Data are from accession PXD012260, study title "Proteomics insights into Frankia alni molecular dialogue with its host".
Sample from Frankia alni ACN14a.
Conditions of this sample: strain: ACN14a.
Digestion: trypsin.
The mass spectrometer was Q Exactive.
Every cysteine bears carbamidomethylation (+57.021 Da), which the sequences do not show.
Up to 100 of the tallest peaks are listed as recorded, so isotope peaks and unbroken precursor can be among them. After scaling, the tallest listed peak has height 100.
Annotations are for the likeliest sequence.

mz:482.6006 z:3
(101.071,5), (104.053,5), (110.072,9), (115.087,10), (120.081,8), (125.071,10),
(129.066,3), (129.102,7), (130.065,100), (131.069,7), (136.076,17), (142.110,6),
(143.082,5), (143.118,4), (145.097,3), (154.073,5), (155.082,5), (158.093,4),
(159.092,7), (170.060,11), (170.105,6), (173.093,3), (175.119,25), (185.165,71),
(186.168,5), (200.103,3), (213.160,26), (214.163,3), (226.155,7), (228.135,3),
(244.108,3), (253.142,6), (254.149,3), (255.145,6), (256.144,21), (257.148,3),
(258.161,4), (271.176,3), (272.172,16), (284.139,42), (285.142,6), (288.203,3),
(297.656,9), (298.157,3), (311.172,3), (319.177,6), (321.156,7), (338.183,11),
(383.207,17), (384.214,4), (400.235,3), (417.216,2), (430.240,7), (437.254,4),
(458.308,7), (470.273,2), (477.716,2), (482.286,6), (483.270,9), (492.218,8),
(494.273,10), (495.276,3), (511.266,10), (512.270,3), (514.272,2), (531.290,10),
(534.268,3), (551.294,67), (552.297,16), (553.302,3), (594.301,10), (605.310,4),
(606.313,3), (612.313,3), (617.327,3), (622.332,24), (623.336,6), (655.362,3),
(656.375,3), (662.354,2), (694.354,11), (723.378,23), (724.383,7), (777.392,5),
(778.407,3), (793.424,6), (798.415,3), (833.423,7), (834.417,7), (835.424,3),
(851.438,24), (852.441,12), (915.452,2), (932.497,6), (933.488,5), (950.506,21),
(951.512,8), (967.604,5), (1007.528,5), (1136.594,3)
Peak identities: 175.12 is y1, 338.18 is y2, 437.25 is y3, 494.27 is y4, 551.29 is y5, 622.33 is y6, 723.38 is y7, 851.44 is y8, 950.51 is y9, 1136.59 is y10, 617.33 is y11 2+, 213.16 is b2, 158.09 is y1-NH3, 321.16 is y2-NH3, 534.27 is y5-NH3, 605.31 is y6-NH3, 833.42 is y8-H2O, 417.22 is y8-H2O 2+, 932.50 is y9-H2O, 933.49 is y9-NH3, 185.17 is a2, 129.07 is int AG, 145.10 is int TA-CO, 155.08 is int TA-H2O, 173.09 is int TA, 228.14 is int VQ, 256.14 is int PW-CO, 284.14 is int PW, 383.21 is int PWV, 511.27 is int PWVQ, 612.31 is int PWVQT, 101.07 is imm. Q, 136.08 is imm. Y, 159.09 is imm. W, 186.17 is a2 13C, 214.16 is b2 13C, 257.15 is int PW-CO 13C, 285.14 is int PW 13C, 384.21 is int PWV 13C, 495.28 is y4 13C, 512.27 is int PWVQ 13C, 552.30 is y5 13C, 553.30 is y5 13C2, 606.31 is y6-NH3 13C, 623.34 is y6 13C, 724.38 is y7 13C, 852.44 is y8 13C, 951.51 is y9 13C
ID: VLPWVQTAGGVYR (prob. 0.99)
Error: -1.9 ppm
Backbone bonds with an ion: 11 of 12
From protein: Nucleotide-binding protein (FRAAL6506, Q0RBQ5)
Protein positions: 57-69
Organism: Frankia alni
Likely interfering peptide: AAGVGWIVYTSAPR/3 at m/z 483.26, with 143.08 is b2, 200.10 is b3, 272.17 is y2, 430.24 is y4, 531.29 is y5, 694.35 is y6, 793.42 is y7